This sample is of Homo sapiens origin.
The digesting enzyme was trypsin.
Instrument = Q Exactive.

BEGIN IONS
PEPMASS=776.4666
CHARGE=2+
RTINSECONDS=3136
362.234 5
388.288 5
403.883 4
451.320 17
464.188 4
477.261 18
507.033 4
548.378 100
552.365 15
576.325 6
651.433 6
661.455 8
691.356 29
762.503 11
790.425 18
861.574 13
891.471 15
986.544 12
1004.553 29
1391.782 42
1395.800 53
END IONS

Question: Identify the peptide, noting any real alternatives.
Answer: [+304.2071]-GDVDVTLPK[+304.2071] - 99%

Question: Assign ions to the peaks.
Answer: 362.234 -> b1; 451.320 -> y1; 477.261 -> b2; 576.325 -> b3; 661.455 -> y3; 691.356 -> b4; 762.503 -> y4; 790.425 -> b5; 861.574 -> y5; 891.471 -> b6; 986.544 -> b7-H2O; 1004.553 -> b7